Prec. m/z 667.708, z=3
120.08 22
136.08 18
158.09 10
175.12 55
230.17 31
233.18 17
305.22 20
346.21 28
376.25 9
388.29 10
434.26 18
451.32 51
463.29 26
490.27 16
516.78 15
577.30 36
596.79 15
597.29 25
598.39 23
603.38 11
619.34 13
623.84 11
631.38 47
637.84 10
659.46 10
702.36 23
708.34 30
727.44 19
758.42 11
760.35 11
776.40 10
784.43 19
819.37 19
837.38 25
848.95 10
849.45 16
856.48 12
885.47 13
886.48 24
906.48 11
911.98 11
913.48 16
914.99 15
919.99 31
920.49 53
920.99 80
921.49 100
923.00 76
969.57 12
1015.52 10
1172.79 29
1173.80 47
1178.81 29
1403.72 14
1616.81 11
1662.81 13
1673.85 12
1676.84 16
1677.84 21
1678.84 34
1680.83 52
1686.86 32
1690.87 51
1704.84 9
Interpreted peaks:
451.32  y1
598.39  y2
727.44  y3
856.48  y4
969.57  y5
784.43  y10++
434.26  b1
619.34  b3
516.78  b6++
637.84  b8++
1403.72  b9
702.36  b9++
758.42  b4-NH3
886.48  b5-NH3
1015.52  b6-NH3
463.29  a2
120.08  imm. F
305.22  tag ion
First choice: [TMTpro]-EGQRQELEEFK[TMTpro] [secure, 99%]
Molecular formula: C75[13C]14H143N19[15N]4O28; Calculated monoisotopic mass: 2000.0824 Da; Backbone bonds with an ion: 7 of 10; Protein's organism: Mus musculus; Precursor neutral mass: 2000.102 Da

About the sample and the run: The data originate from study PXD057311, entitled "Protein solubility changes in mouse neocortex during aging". Biological source: Mus musculus. Sample details: run type: fraction series; material: neocortex; fraction: basic pH fraction 42. Proteins were proteolysed with trypsin. Recorded with HCD fragmentation (instrument: Orbitrap Exploris 480).